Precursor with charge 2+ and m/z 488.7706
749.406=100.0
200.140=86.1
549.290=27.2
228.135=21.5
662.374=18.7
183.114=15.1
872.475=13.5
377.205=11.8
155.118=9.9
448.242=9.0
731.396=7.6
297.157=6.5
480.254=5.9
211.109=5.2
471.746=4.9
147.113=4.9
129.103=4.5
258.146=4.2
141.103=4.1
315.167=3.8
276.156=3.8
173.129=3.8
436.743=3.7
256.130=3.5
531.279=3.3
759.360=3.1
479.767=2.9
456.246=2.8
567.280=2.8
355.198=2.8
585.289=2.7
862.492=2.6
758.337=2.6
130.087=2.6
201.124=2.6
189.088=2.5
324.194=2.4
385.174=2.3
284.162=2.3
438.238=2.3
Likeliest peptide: NLSITATEK (very high, 99%)
Mods: none | Formula: C41H73N11O16 | Calculated mass: 975.5237 Da | Precursor mass error: +3.0 ppm | Matched intensity: 84% | Backbone bonds with an ion: 8 of 8 | From protein: Cadherin-19 (CDH19, Q9H159) | Species: Homo sapiens | Measured neutral mass: 975.527 Da
Assignments: y1-H2O at 129.103, y1-NH3 at 130.087, y1 at 147.113, internal-LS-CO at 173.129, internal-LS-H2O at 183.114, a2 at 200.140, internal-LS at 201.124, b2-NH3 at 211.109, b2 at 228.135, y2-H2O at 258.146, y2 at 276.156, b3-H2O at 297.157, b3 at 315.167, y3 at 377.205, y4 at 448.242, p-H2O++ at 479.767, p-NH3++ at 480.254, y5-H2O at 531.279, y5 at 549.290, y6 at 662.374, y7-H2O at 731.396, y7 at 749.406, y8 at 862.492

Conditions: Source organism: Homo sapiens. Fragmentation = HCD.